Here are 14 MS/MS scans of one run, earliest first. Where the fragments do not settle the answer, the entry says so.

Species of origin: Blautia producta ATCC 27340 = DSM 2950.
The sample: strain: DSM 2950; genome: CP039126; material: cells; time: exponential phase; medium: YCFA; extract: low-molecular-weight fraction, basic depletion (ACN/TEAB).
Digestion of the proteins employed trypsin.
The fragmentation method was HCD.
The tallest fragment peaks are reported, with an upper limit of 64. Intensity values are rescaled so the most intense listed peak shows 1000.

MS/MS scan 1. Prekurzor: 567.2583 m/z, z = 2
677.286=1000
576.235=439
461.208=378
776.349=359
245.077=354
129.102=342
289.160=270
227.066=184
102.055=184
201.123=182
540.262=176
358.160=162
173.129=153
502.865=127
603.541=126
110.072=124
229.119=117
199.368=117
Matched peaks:
y2 289.160
y4 461.208
y5 576.235
y6 677.286
y7 776.349
b2 245.077
b3 358.160
b2-H2O 227.066
b5-H2O 540.262
a1 102.055
int VT-CO 173.129
int VT 201.123
int DI 229.119
Top candidate: EDIVTN(+0.98)GDNR
Estimated confidence: very high

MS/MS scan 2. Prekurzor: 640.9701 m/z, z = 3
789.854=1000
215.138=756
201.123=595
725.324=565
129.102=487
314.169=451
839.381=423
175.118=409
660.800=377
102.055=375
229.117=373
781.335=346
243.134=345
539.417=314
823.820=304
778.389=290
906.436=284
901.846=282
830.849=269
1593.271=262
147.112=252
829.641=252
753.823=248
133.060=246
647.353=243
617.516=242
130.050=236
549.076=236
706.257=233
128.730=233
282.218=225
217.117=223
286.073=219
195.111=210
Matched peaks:
y1 175.118
y5 647.353
y6 778.389
y7 906.436
y10^2 660.800
y11^2 725.324
y12^2 789.854
y13^2 839.381
b2 243.134
y12-NH3^2 781.335
a1 102.055
a2 215.138
int VE-CO 201.123
int VE 229.117
Top candidate: ELVEEYNHQMSEQKR isolated at M+1
Estimated confidence: very high

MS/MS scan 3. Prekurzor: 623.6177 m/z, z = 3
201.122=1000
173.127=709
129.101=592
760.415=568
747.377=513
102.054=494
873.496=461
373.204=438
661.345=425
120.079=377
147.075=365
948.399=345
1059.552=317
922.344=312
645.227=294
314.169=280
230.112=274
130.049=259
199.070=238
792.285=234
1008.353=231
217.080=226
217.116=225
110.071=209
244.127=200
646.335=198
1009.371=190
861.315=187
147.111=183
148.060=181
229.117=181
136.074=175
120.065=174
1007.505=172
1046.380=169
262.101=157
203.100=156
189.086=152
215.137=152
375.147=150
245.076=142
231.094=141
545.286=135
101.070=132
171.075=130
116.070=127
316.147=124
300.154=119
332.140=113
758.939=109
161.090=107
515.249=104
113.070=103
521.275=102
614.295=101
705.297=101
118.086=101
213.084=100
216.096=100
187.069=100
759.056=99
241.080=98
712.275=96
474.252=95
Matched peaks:
y1 147.111
y3 373.204
y4 474.252
y5 545.286
y6 646.335
y7 747.377
b6 645.227
b7 792.285
b9 1008.353
y1-H2O 129.101
y4-NH3^2 229.117
b4-H2O^2 213.084
b8-H2O 861.315
immonium E 102.054
immonium H 110.071
immonium F 120.079
Top candidate: HM(+15.99)TGSDFSEITTATPEK isolated at M+1
Estimated confidence: very high

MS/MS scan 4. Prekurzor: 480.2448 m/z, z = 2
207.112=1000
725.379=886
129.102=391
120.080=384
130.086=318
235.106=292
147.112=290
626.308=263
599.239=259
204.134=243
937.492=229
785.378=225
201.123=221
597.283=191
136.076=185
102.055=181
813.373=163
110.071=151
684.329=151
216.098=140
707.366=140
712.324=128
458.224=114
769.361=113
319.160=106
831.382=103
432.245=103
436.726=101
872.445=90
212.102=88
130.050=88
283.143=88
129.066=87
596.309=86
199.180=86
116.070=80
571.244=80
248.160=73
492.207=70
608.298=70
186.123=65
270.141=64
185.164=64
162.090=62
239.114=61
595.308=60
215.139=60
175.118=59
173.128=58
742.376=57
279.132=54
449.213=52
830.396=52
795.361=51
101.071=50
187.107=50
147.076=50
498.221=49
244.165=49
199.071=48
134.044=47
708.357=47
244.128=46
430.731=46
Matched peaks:
y1 147.112
y2 248.160
y5 626.308
y6 725.379
y7 872.445
y7^2 436.726
b2 235.106
b5 599.239
b6 712.324
b7 813.373
y1-H2O 129.102
y1-NH3 130.086
y5-H2O 608.298
y6-H2O 707.366
y6-NH3 708.357
b7-H2O 795.361
a2 207.112
a5 571.244
a6 684.329
a7 785.378
int IT 215.139
immonium F 120.080
Top candidate: SFVNEITK with a sodium ion in place of a proton (+21.982 Da) (unlocalised)
Estimated confidence: high

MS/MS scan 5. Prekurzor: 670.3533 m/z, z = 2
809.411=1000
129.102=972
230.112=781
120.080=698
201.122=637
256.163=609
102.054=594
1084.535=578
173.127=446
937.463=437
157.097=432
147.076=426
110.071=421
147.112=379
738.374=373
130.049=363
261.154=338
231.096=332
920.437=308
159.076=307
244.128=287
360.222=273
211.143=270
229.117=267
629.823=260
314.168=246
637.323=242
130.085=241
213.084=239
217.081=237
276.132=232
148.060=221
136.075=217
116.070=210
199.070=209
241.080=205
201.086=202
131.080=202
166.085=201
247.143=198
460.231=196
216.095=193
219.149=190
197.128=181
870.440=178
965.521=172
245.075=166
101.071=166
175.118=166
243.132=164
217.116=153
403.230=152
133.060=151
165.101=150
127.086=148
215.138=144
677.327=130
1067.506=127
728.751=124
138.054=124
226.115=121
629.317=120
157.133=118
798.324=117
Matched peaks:
y1 147.112
y3 261.154
y4 360.222
y6 637.323
y7 738.374
y8 809.411
y9 937.463
y10 1084.535
b2 157.097
b3 256.163
b4 403.230
y1-NH3 130.085
y3-NH3 244.128
y9-NH3 920.437
y9-H2O^2 460.231
y10-NH3 1067.506
a2 129.102
int TN 216.095
int VF-CO 219.149
int VF 247.143
int FQ 276.132
immonium Q 101.071
immonium F 120.080
immonium Y 136.075
Top candidate: GVVFQATNYVGGK
Estimated confidence: very high

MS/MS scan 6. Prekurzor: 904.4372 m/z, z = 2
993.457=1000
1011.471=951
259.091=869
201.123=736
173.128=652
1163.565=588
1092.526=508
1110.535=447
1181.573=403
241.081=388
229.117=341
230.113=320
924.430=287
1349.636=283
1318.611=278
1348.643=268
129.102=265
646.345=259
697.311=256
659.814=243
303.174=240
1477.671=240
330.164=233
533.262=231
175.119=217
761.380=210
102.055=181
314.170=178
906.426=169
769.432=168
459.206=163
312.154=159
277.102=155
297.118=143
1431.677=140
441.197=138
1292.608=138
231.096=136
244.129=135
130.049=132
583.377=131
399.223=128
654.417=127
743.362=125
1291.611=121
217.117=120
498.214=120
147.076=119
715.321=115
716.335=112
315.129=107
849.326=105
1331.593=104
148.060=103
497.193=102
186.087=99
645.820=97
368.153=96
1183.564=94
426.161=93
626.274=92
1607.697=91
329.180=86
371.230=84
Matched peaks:
y1 148.060
y2 277.102
b5 583.377
b6 654.417
b7 769.432
b12 1318.611
b12^2 659.814
b13 1431.677
y1-H2O 130.049
y2-H2O 259.091
immonium E 102.055
Top candidate: VKEILADSGM(+15.99)EELVEE isolated at M+1
Estimated confidence: high

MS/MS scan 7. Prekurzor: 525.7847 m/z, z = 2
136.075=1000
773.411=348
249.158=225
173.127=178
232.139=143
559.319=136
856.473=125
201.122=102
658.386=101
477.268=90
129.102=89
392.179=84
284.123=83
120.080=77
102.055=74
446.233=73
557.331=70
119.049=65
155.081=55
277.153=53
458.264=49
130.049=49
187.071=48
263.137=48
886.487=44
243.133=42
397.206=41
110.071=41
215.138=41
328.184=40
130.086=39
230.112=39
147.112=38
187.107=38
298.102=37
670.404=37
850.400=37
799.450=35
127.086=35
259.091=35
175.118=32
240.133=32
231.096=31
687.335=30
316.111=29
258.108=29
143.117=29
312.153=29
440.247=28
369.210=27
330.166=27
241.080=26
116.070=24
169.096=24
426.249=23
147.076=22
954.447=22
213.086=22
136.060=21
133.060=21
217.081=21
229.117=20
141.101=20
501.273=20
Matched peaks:
y1 175.118
y2 232.139
y4 446.233
y5 559.319
y6 658.386
y7 773.411
y8 886.487
b2 277.153
b3 392.179
a2 249.158
int LD-CO 201.122
int LD 229.117
int LDV 328.184
immonium Y 136.075
Top candidate: YLDVLVDGR isolated at M+1
Estimated confidence: very high

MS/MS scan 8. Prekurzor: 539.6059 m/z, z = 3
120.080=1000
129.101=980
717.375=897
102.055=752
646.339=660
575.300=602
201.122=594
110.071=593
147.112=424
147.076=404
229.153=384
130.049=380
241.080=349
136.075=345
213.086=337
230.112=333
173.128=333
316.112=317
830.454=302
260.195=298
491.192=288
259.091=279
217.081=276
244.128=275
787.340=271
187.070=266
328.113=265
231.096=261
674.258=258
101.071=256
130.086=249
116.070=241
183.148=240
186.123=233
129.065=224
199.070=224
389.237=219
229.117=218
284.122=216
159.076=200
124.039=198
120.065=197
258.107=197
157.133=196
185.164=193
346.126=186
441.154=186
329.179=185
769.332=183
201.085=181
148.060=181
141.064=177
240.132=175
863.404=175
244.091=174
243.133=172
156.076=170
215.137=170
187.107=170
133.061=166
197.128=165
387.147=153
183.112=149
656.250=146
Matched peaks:
y1 147.112
y2 260.195
y3 389.237
y5 575.300
y6 646.339
y7 717.375
y8 830.454
b2 258.107
b6 674.258
b7 787.340
y1-H2O 129.101
y1-NH3 130.086
b2-NH3 241.080
b6-H2O 656.250
b7-H2O 769.332
a1 101.071
a2 230.112
int DEA 316.112
int AGEE 387.147
immonium E 102.055
Top candidate: QQ(+0.98)TDEALLAAGEEIK
Estimated confidence: low
Other contenders: Q(+0.98)QTDEALLAAGEEIK [very low]

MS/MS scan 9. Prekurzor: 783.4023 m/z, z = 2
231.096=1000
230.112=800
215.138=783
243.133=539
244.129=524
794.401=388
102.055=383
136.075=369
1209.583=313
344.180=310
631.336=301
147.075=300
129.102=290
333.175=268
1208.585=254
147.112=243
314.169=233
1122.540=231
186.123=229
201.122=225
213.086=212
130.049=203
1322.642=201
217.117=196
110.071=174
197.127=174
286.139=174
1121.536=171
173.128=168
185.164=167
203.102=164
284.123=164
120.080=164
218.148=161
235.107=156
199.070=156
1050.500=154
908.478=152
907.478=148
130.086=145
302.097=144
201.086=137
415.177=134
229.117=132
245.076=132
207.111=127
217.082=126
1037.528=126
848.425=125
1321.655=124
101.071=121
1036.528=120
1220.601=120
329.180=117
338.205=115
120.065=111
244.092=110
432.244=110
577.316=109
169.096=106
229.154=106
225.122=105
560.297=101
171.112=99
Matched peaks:
y1 147.112
y2 218.148
y3 333.175
y4 432.244
y5 560.297
y6 631.336
y7 794.401
y8 907.478
y9 1036.528
y11 1208.585
y12 1321.655
b2 243.133
y1-H2O 129.102
y1-NH3 130.086
y2-NH3 201.122
b2-H2O 225.122
b3-H2O 338.205
a1 102.055
a2 215.138
int LGD 286.139
int GDE 302.097
int LGDE 415.177
immonium Q 101.071
immonium Y 136.075
y8+i 908.478
y9+i 1037.528
y11+i 1209.583
Top candidate: ELLGDELYAQVDAK isolated at M+2
Estimated confidence: very high

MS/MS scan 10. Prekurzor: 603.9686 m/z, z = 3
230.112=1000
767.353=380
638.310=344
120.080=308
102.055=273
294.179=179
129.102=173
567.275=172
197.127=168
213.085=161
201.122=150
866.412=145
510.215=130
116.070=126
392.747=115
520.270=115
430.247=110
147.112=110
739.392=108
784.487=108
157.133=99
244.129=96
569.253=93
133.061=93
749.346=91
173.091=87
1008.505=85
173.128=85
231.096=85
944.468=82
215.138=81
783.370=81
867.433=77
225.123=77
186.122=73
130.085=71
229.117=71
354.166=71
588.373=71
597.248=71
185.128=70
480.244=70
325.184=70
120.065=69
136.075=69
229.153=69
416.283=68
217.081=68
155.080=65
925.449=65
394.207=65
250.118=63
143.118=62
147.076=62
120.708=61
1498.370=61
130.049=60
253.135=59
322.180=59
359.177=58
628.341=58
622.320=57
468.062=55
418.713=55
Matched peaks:
y1 147.112
y2 294.179
y4 480.244
y5 567.275
y6 638.310
y7 767.353
y8 866.412
y10 1008.505
y1-H2O 129.102
y1-NH3 130.085
y7-H2O 749.346
b2-H2O 225.123
b3-H2O 354.166
b5-H2O 569.253
b9-H2O 925.449
a1 102.055
a2 215.138
int TAA 244.129
immonium F 120.080
Top candidate: ELEQSITAAVEASGEFK isolated at M+1
Estimated confidence: very high

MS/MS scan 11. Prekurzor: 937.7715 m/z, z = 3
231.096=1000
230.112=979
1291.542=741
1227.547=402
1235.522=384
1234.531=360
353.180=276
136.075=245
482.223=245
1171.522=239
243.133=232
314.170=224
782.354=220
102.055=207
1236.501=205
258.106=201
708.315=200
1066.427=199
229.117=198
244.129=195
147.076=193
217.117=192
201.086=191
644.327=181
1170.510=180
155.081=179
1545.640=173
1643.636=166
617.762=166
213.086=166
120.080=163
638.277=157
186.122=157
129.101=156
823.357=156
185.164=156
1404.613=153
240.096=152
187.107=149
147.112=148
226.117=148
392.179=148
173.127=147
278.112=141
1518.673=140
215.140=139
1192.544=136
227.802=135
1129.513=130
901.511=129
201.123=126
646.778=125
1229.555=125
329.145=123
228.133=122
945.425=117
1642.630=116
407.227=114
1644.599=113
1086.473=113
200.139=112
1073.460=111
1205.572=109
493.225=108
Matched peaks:
y1 147.112
y3 407.227
y6 708.315
y7 823.357
y9 1066.427
y11 1234.531
y11^2 617.762
y12 1291.542
y13 1404.613
y14 1518.673
b2 258.106
y1-H2O 129.101
y10-CH4SO 1073.460
y12-CH4SO 1227.547
b2-H2O 240.096
b3-H2O 353.180
b4-H2O 482.223
b8-H2O 782.354
b9-H2O 945.425
a1 102.055
a2 230.112
int GPA 226.117
int LEA 314.170
int DVN 329.145
int YLD 392.179
int TYLD 493.225
immonium Y 136.075
Top candidate: EQLEAGATYLDVNIGPAENDGEDLM(+15.99)K isolated at M+3
Estimated confidence: high

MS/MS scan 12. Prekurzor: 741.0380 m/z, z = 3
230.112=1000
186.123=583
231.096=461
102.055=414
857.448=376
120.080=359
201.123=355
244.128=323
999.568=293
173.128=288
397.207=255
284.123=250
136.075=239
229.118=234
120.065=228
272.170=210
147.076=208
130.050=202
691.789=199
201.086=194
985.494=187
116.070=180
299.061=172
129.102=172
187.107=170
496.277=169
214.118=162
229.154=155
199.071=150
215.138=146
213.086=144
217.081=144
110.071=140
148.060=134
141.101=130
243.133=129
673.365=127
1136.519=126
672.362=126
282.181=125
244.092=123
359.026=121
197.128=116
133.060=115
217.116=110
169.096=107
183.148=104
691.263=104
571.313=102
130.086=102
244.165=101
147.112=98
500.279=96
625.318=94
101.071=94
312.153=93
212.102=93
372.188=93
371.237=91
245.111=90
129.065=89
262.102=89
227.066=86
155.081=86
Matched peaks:
y2 272.170
y3 371.237
y3^2 186.123
y4 500.279
y5 571.313
y6 672.362
y8 857.448
y9 985.494
b10 1136.519
b3-NH3 372.188
a1 101.071
int GEG 244.092
int AEVP 397.207
immonium E 102.055
immonium F 120.080
y6+i 673.365
Top candidate: QIFGEGLFDEVQGQTAEVPR isolated at M+1
Estimated confidence: high

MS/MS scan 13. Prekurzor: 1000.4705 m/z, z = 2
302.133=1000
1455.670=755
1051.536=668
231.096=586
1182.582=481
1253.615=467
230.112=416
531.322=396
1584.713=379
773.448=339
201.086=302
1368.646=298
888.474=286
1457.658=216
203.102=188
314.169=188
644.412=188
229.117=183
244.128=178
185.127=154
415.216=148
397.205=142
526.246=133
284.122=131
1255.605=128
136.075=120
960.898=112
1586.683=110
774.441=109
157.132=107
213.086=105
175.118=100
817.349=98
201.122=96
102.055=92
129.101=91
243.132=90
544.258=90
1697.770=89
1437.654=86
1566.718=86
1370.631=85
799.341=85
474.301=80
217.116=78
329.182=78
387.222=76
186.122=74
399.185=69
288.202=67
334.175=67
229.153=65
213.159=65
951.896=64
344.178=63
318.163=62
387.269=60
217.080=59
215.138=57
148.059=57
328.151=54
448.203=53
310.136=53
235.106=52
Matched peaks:
y1 175.118
y2 288.202
y3 387.269
y4 474.301
y5 531.322
y6 644.412
y7 773.448
y8 888.474
y9 1051.536
y10 1182.582
y11 1253.615
y12 1368.646
y13 1455.670
y14 1584.713
b2 231.096
b3 302.133
b4 415.216
b5 544.258
b8 817.349
y13-H2O 1437.654
b2-H2O 213.086
b3-H2O 284.122
b4-H2O 397.205
b5-H2O 526.246
b8-H2O 799.341
a2 203.102
a4 387.222
int AL-CO 157.132
int AL 185.127
int EA 201.086
int VL 213.159
int LE-CO 215.138
int ES 217.080
int LE 243.132
int GSV 244.128
int EAL 314.169
immonium E 102.055
immonium Y 136.075
Top candidate: TEALESDAMYDEIGSVLR isolated at M+1
Estimated confidence: very high

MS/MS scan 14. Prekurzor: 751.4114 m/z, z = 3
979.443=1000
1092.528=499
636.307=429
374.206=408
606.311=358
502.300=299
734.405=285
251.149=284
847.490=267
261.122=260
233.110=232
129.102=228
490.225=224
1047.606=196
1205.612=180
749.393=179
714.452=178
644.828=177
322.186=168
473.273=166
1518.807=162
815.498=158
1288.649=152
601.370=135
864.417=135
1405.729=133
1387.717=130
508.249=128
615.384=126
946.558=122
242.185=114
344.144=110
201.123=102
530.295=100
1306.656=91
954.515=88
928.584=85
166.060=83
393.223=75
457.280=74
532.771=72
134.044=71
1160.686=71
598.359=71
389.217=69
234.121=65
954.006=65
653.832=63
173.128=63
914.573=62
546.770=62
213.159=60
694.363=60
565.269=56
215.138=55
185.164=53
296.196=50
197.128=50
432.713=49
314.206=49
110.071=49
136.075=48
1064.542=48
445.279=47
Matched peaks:
y1 134.044
y2 233.110
y5 606.311
y6 734.405
y7 847.490
y8 946.558
y9 1047.606
y10 1160.686
b2 251.149
b3 322.186
b4 393.223
b5 508.249
b6 565.269
b7 636.307
b8 749.393
b9 864.417
b9^2 432.713
b10 979.443
b10^2 490.225
b11 1092.528
b11^2 546.770
b12 1205.612
b13 1306.656
b13^2 653.832
b14 1405.729
b15 1518.807
b18^2 954.006
b13-H2O 1288.649
b13-H2O^2 644.828
b14-H2O 1387.717
b14-H2O^2 694.363
int TV-CO 173.128
int VL-CO 185.164
int LT-H2O 197.128
int TV 201.123
int VL 213.159
int LT 215.138
int LK 242.185
int PY 261.122
int LTV-H2O 296.196
int LTV 314.206
int LDD 344.144
int PYL 374.206
int KPY 389.217
int PYLV 473.273
int LKPY 502.300
immonium H 110.071
immonium Y 136.075
b18^2+i 954.515
Top candidate: IHAADGALDDILTVLKPYLVD
Estimated confidence: very high